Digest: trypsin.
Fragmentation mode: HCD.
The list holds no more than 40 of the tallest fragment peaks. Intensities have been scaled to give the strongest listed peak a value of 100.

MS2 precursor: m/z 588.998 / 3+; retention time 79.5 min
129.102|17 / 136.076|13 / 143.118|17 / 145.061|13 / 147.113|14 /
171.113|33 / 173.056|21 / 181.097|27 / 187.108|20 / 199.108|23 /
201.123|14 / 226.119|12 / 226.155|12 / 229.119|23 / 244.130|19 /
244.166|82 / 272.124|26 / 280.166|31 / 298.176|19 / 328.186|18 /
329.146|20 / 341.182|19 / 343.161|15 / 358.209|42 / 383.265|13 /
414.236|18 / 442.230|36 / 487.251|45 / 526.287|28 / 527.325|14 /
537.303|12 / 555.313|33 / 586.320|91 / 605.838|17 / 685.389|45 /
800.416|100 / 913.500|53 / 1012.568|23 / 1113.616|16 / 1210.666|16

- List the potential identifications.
  DGVGLLPTVLDVVENPK
Confidence: high

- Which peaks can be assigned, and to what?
  800.42: y7, 586.32: y5, 244.17: y2, 913.50: y8, 685.39: y6, 487.25: y4, 358.21: y3, 442.23: b5, 555.31: b6, 171.11: internal-GL, 280.17: internal-PTV-H2O, 526.29: internal-PTVLD, 181.10: internal-PT-H2O, 272.12: b3, 229.12: internal-LD, 199.11: internal-PT, 1012.57: y9, 173.06: b2, 329.15: b4, 244.13: y4++, 298.18: internal-PTV, 341.18: y3-NH3, 414.24: a5, 328.19: internal-VLD, 129.10: y1-H2O, 143.12: internal-GL-CO, 605.84: y11++, 1210.67: y11, 1113.62: y10, 343.16: internal-VEN, 201.12: internal-TV, 147.11: y1, 145.06: a2, 383.27: internal-VGLL, 226.16: y2-H2O, 537.30: b6-H2O

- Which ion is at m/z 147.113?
  The signal at m/z 147.113 corresponds to y1, namely the last residue (K), charge 1+.

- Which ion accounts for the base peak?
  For m/z 800.416, the assignment is y7: the last 7 residues (DVVENPK), charge 1+.

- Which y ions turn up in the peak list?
  y1, y2, y3, y4, y5, y6, y7, y8, y9, y10 and y11.

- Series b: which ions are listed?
  b2, b3, b4, b5 and b6.